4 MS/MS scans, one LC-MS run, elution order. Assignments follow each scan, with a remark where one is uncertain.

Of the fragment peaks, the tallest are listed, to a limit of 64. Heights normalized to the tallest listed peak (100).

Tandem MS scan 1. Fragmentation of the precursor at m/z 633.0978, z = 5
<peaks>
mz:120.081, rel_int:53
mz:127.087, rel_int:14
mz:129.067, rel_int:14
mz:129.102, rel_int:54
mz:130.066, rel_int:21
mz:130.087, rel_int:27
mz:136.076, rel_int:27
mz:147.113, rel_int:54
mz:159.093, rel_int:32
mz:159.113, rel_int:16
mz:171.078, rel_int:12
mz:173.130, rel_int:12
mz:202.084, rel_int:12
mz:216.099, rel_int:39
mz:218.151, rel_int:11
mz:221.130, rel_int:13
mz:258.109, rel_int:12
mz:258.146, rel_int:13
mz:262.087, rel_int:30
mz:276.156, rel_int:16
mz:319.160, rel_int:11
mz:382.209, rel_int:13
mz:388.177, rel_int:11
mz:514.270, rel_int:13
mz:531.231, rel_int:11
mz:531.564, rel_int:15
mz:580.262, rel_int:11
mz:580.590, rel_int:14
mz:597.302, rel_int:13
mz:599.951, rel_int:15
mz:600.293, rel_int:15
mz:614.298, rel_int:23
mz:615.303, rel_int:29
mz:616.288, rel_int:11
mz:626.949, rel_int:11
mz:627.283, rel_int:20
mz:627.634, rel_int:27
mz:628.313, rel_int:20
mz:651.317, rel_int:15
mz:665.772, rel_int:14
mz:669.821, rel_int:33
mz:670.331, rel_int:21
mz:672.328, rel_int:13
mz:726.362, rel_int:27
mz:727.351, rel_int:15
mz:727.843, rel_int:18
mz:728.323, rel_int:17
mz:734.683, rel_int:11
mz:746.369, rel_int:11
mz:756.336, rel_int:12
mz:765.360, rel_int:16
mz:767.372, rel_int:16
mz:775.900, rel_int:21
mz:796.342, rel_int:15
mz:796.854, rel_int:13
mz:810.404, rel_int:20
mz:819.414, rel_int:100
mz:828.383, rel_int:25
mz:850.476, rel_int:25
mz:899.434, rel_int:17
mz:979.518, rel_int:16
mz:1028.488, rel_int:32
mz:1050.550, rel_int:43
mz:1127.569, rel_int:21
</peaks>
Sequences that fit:
1) QKSNWEAGNTFTC(+57.02)SVLHEGLHNHHTEK [highly likely]
Matched intensity: 45%; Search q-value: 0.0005; Measured neutral mass: 3160.453 Da; Specificity: one end was not made by the enzyme; Order not shown by the fragments: Q1-T12, H17-H21, H24-T25
Peak assignments:
<peaks>
mz:120.081, rel_int:53, assignment:imm F
mz:127.087, rel_int:14, assignment:n/a
mz:129.067, rel_int:14, assignment:n/a
mz:129.102, rel_int:54, assignment:y1-H2O
mz:130.066, rel_int:21, assignment:y2-NH3²⁺
mz:130.087, rel_int:27, assignment:y1-NH3
mz:136.076, rel_int:27, assignment:n/a
mz:147.113, rel_int:54, assignment:y1
mz:159.093, rel_int:32, assignment:imm W
mz:159.113, rel_int:16, assignment:n/a
mz:171.078, rel_int:12, assignment:n/a
mz:173.130, rel_int:12, assignment:n/a
mz:202.084, rel_int:12, assignment:n/a
mz:216.099, rel_int:39, assignment:n/a
mz:218.151, rel_int:11, assignment:n/a
mz:221.130, rel_int:13, assignment:n/a
mz:258.109, rel_int:12, assignment:int(EAG)
mz:258.146, rel_int:13, assignment:y2-H2O
mz:262.087, rel_int:30, assignment:n/a
mz:276.156, rel_int:16, assignment:y2
mz:319.160, rel_int:11, assignment:n/a
mz:382.209, rel_int:13, assignment:n/a
mz:388.177, rel_int:11, assignment:n/a
mz:514.270, rel_int:13, assignment:y4
mz:531.231, rel_int:11, assignment:n/a
mz:531.564, rel_int:15, assignment:n/a
mz:580.262, rel_int:11, assignment:n/a
mz:580.590, rel_int:14, assignment:n/a
mz:597.302, rel_int:13, assignment:n/a
mz:599.951, rel_int:15, assignment:y15³⁺
mz:600.293, rel_int:15, assignment:n/a
mz:614.298, rel_int:23, assignment:n/a
mz:615.303, rel_int:29, assignment:n/a
mz:616.288, rel_int:11, assignment:n/a
mz:626.949, rel_int:11, assignment:n/a
mz:627.283, rel_int:20, assignment:b5-NH3
mz:627.634, rel_int:27, assignment:n/a
mz:628.313, rel_int:20, assignment:n/a
mz:651.317, rel_int:15, assignment:y5
mz:665.772, rel_int:14, assignment:n/a
mz:669.821, rel_int:33, assignment:y11²⁺
mz:670.331, rel_int:21, assignment:n/a
mz:672.328, rel_int:13, assignment:n/a
mz:726.362, rel_int:27, assignment:y12²⁺
mz:727.351, rel_int:15, assignment:n/a
mz:727.843, rel_int:18, assignment:n/a
mz:728.323, rel_int:17, assignment:n/a
mz:734.683, rel_int:11, assignment:n/a
mz:746.369, rel_int:11, assignment:n/a
mz:756.336, rel_int:12, assignment:b6-NH3
mz:765.360, rel_int:16, assignment:y6
mz:767.372, rel_int:16, assignment:y13-NH3²⁺
mz:775.900, rel_int:21, assignment:y13²⁺
mz:796.342, rel_int:15, assignment:n/a
mz:796.854, rel_int:13, assignment:n/a
mz:810.404, rel_int:20, assignment:y14-H2O²⁺
mz:819.414, rel_int:100, assignment:y14²⁺
mz:828.383, rel_int:25, assignment:n/a
mz:850.476, rel_int:25, assignment:n/a
mz:899.434, rel_int:17, assignment:y15²⁺
mz:979.518, rel_int:16, assignment:n/a
mz:1028.488, rel_int:32, assignment:n/a
mz:1050.550, rel_int:43, assignment:n/a
mz:1127.569, rel_int:21, assignment:n/a
</peaks>

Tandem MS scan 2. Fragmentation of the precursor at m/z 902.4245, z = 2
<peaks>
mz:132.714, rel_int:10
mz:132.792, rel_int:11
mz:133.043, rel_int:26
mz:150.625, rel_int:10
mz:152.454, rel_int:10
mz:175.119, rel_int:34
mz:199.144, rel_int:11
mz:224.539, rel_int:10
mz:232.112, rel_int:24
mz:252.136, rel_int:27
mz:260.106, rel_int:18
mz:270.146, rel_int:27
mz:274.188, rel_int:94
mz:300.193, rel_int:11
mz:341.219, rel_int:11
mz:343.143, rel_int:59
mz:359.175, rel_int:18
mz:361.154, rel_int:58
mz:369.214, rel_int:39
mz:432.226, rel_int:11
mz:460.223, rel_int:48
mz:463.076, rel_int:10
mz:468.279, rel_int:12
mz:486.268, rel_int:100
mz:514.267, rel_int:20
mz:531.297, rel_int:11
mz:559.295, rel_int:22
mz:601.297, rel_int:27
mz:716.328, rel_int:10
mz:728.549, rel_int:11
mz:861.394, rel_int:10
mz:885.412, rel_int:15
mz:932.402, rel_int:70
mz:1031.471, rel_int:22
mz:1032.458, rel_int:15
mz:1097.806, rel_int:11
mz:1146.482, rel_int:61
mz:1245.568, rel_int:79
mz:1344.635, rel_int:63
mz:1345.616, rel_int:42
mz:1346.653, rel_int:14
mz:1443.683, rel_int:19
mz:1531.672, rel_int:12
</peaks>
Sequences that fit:
1) VTC(+57.02)VVVDVSEEEPDVQ [more likely than not]
Measured neutral mass: 1802.834 Da
Peak assignments:
<peaks>
mz:132.714, rel_int:10, assignment:n/a
mz:132.792, rel_int:11, assignment:n/a
mz:133.043, rel_int:26, assignment:imm C(cam)
mz:150.625, rel_int:10, assignment:n/a
mz:152.454, rel_int:10, assignment:n/a
mz:175.119, rel_int:34, assignment:n/a
mz:199.144, rel_int:11, assignment:n/a
mz:224.539, rel_int:10, assignment:n/a
mz:232.112, rel_int:24, assignment:n/a
mz:252.136, rel_int:27, assignment:n/a
mz:260.106, rel_int:18, assignment:n/a
mz:270.146, rel_int:27, assignment:n/a
mz:274.188, rel_int:94, assignment:n/a
mz:300.193, rel_int:11, assignment:n/a
mz:341.219, rel_int:11, assignment:n/a
mz:343.143, rel_int:59, assignment:b3-H2O
mz:359.175, rel_int:18, assignment:n/a
mz:361.154, rel_int:58, assignment:b3
mz:369.214, rel_int:39, assignment:n/a
mz:432.226, rel_int:11, assignment:n/a
mz:460.223, rel_int:48, assignment:b4
mz:463.076, rel_int:10, assignment:n/a
mz:468.279, rel_int:12, assignment:n/a
mz:486.268, rel_int:100, assignment:n/a
mz:514.267, rel_int:20, assignment:n/a
mz:531.297, rel_int:11, assignment:n/a
mz:559.295, rel_int:22, assignment:b5
mz:601.297, rel_int:27, assignment:n/a
mz:716.328, rel_int:10, assignment:y6
mz:728.549, rel_int:11, assignment:n/a
mz:861.394, rel_int:10, assignment:n/a
mz:885.412, rel_int:15, assignment:n/a
mz:932.402, rel_int:70, assignment:y8
mz:1031.471, rel_int:22, assignment:y9
mz:1032.458, rel_int:15, assignment:n/a
mz:1097.806, rel_int:11, assignment:n/a
mz:1146.482, rel_int:61, assignment:y10
mz:1245.568, rel_int:79, assignment:y11
mz:1344.635, rel_int:63, assignment:y12
mz:1345.616, rel_int:42, assignment:n/a
mz:1346.653, rel_int:14, assignment:b12
mz:1443.683, rel_int:19, assignment:b13
mz:1531.672, rel_int:12, assignment:n/a
</peaks>

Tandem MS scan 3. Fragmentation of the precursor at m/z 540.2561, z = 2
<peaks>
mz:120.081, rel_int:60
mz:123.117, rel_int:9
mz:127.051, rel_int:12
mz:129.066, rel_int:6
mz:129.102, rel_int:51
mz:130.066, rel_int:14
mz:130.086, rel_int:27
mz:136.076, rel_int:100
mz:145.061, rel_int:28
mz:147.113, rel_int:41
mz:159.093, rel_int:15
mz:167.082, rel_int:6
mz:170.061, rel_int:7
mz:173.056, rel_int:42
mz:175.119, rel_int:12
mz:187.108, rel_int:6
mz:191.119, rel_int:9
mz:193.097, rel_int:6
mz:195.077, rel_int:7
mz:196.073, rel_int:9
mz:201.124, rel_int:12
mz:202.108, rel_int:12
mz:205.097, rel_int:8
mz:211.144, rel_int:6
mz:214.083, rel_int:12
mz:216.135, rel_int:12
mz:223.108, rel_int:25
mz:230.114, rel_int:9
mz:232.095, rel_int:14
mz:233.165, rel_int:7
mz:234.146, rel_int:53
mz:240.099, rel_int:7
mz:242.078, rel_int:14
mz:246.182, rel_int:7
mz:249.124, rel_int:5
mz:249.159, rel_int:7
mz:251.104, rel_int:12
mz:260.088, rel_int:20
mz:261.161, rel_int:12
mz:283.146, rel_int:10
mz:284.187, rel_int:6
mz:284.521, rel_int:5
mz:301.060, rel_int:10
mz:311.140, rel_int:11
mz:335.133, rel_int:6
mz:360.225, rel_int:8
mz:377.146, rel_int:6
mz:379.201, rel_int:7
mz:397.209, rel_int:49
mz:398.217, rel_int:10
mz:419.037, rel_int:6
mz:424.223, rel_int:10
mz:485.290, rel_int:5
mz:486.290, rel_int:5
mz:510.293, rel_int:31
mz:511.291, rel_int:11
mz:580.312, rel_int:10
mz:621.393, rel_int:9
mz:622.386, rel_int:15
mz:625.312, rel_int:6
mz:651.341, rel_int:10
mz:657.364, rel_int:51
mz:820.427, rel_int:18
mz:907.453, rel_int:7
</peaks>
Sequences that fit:
1) DGSYFIYSK [about even]
2) DGSYFLYSK [about even]
Measured neutral mass: 1078.498 Da
Peak assignments (best match):
<peaks>
mz:120.081, rel_int:60, assignment:imm F
mz:123.117, rel_int:9, assignment:n/a
mz:127.051, rel_int:12, assignment:n/a
mz:129.066, rel_int:6, assignment:n/a
mz:129.102, rel_int:51, assignment:y1-H2O
mz:130.066, rel_int:14, assignment:n/a
mz:130.086, rel_int:27, assignment:y1-NH3
mz:136.076, rel_int:100, assignment:imm Y
mz:145.061, rel_int:28, assignment:a2
mz:147.113, rel_int:41, assignment:y1
mz:159.093, rel_int:15, assignment:n/a
mz:167.082, rel_int:6, assignment:n/a
mz:170.061, rel_int:7, assignment:n/a
mz:173.056, rel_int:42, assignment:b2
mz:175.119, rel_int:12, assignment:n/a
mz:187.108, rel_int:6, assignment:n/a
mz:191.119, rel_int:9, assignment:n/a
mz:193.097, rel_int:6, assignment:n/a
mz:195.077, rel_int:7, assignment:n/a
mz:196.073, rel_int:9, assignment:n/a
mz:201.124, rel_int:12, assignment:n/a
mz:202.108, rel_int:12, assignment:n/a
mz:205.097, rel_int:8, assignment:n/a
mz:211.144, rel_int:6, assignment:n/a
mz:214.083, rel_int:12, assignment:n/a
mz:216.135, rel_int:12, assignment:y2-H2O
mz:223.108, rel_int:25, assignment:int(SY-CO)
mz:230.114, rel_int:9, assignment:n/a
mz:232.095, rel_int:14, assignment:a3
mz:233.165, rel_int:7, assignment:int(FI-CO)
mz:234.146, rel_int:53, assignment:y2
mz:240.099, rel_int:7, assignment:n/a
mz:242.078, rel_int:14, assignment:b3-H2O
mz:246.182, rel_int:7, assignment:n/a
mz:249.124, rel_int:5, assignment:n/a
mz:249.159, rel_int:7, assignment:n/a
mz:251.104, rel_int:12, assignment:int(SY)
mz:260.088, rel_int:20, assignment:b3
mz:261.161, rel_int:12, assignment:int(FI)
mz:283.146, rel_int:10, assignment:int(YF-CO)
mz:284.187, rel_int:6, assignment:n/a
mz:284.521, rel_int:5, assignment:n/a
mz:301.060, rel_int:10, assignment:n/a
mz:311.140, rel_int:11, assignment:int(YF)
mz:335.133, rel_int:6, assignment:n/a
mz:360.225, rel_int:8, assignment:n/a
mz:377.146, rel_int:6, assignment:n/a
mz:379.201, rel_int:7, assignment:y3-H2O
mz:397.209, rel_int:49, assignment:y3
mz:398.217, rel_int:10, assignment:n/a
mz:419.037, rel_int:6, assignment:n/a
mz:424.223, rel_int:10, assignment:int(YFI)
mz:485.290, rel_int:5, assignment:n/a
mz:486.290, rel_int:5, assignment:n/a
mz:510.293, rel_int:31, assignment:y4
mz:511.291, rel_int:11, assignment:n/a
mz:580.312, rel_int:10, assignment:n/a
mz:621.393, rel_int:9, assignment:n/a
mz:622.386, rel_int:15, assignment:n/a
mz:625.312, rel_int:6, assignment:n/a
mz:651.341, rel_int:10, assignment:n/a
mz:657.364, rel_int:51, assignment:y5
mz:820.427, rel_int:18, assignment:y6
mz:907.453, rel_int:7, assignment:y7
</peaks>

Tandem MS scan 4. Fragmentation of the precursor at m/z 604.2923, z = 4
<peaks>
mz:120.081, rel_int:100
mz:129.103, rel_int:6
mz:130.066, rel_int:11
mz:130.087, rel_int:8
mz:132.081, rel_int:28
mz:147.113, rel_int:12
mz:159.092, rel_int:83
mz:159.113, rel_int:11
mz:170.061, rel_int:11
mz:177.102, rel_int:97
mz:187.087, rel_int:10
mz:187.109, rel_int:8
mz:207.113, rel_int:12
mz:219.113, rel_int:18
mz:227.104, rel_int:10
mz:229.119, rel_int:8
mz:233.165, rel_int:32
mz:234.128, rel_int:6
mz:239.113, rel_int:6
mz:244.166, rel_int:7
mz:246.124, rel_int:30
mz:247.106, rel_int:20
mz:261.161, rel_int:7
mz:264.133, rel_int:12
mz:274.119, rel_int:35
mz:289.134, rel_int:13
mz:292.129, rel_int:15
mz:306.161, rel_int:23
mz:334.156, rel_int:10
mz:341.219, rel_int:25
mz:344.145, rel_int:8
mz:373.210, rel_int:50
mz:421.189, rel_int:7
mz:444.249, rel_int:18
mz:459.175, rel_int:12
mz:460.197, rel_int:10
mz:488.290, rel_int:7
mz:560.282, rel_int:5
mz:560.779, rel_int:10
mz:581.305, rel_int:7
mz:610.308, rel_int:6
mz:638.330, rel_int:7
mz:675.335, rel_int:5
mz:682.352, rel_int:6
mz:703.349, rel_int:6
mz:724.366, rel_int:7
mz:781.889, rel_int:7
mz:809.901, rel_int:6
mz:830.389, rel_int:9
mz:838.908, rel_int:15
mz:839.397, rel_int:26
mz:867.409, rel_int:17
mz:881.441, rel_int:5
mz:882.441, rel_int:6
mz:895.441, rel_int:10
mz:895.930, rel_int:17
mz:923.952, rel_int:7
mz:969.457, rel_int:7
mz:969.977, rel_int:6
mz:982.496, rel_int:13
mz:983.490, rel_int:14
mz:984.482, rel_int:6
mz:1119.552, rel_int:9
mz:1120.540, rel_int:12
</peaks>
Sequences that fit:
1) (+57.02)-FSWFIDDVEVHTAQTHAPEK [more likely than not]
Measured neutral mass: 2413.140 Da
Peak assignments:
<peaks>
mz:120.081, rel_int:100, assignment:imm F
mz:129.103, rel_int:6, assignment:y1-H2O
mz:130.066, rel_int:11, assignment:y2-NH3²⁺
mz:130.087, rel_int:8, assignment:y1-NH3
mz:132.081, rel_int:28, assignment:n/a
mz:147.113, rel_int:12, assignment:y1
mz:159.092, rel_int:83, assignment:imm W
mz:159.113, rel_int:11, assignment:n/a
mz:170.061, rel_int:11, assignment:n/a
mz:177.102, rel_int:97, assignment:a1
mz:187.087, rel_int:10, assignment:n/a
mz:187.109, rel_int:8, assignment:y3²⁺
mz:207.113, rel_int:12, assignment:n/a
mz:219.113, rel_int:18, assignment:n/a
mz:227.104, rel_int:10, assignment:int(PE)
mz:229.119, rel_int:8, assignment:int(ID)
mz:233.165, rel_int:32, assignment:int(FI-CO)
mz:234.128, rel_int:6, assignment:n/a
mz:239.113, rel_int:6, assignment:int(HT)
mz:244.166, rel_int:7, assignment:n/a
mz:246.124, rel_int:30, assignment:n/a
mz:247.106, rel_int:20, assignment:n/a
mz:261.161, rel_int:7, assignment:int(FI)
mz:264.133, rel_int:12, assignment:a2
mz:274.119, rel_int:35, assignment:b2-H2O
mz:289.134, rel_int:13, assignment:n/a
mz:292.129, rel_int:15, assignment:b2
mz:306.161, rel_int:23, assignment:int(WF-CO)
mz:334.156, rel_int:10, assignment:int(WF)
mz:341.219, rel_int:25, assignment:n/a
mz:344.145, rel_int:8, assignment:int(IDD)
mz:373.210, rel_int:50, assignment:y3
mz:421.189, rel_int:7, assignment:int(SWF)
mz:444.249, rel_int:18, assignment:y4
mz:459.175, rel_int:12, assignment:int(DDVE)
mz:460.197, rel_int:10, assignment:b3-H2O
mz:488.290, rel_int:7, assignment:n/a
mz:560.282, rel_int:5, assignment:y10²⁺
mz:560.779, rel_int:10, assignment:n/a
mz:581.305, rel_int:7, assignment:y5
mz:610.308, rel_int:6, assignment:n/a
mz:638.330, rel_int:7, assignment:n/a
mz:675.335, rel_int:5, assignment:n/a
mz:682.352, rel_int:6, assignment:y6
mz:703.349, rel_int:6, assignment:n/a
mz:724.366, rel_int:7, assignment:n/a
mz:781.889, rel_int:7, assignment:n/a
mz:809.901, rel_int:6, assignment:n/a
mz:830.389, rel_int:9, assignment:y15-NH3²⁺
mz:838.908, rel_int:15, assignment:y15²⁺
mz:839.397, rel_int:26, assignment:n/a
mz:867.409, rel_int:17, assignment:n/a
mz:881.441, rel_int:5, assignment:y8
mz:882.441, rel_int:6, assignment:n/a
mz:895.441, rel_int:10, assignment:y16²⁺
mz:895.930, rel_int:17, assignment:n/a
mz:923.952, rel_int:7, assignment:n/a
mz:969.457, rel_int:7, assignment:n/a
mz:969.977, rel_int:6, assignment:n/a
mz:982.496, rel_int:13, assignment:y9
mz:983.490, rel_int:14, assignment:n/a
mz:984.482, rel_int:6, assignment:n/a
mz:1119.552, rel_int:9, assignment:y10
mz:1120.540, rel_int:12, assignment:n/a
</peaks>

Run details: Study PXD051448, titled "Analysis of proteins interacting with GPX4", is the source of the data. Organism of origin: Homo sapiens. Sample conditions: strain: A375; material: cell lysate; genotype: overexpression of Flag-GPX4; extract: anti-Flag immunoprecipitation. Protein cleavage by trypsin. Precursors were fragmented using HCD; instrument: LTQ Orbitrap.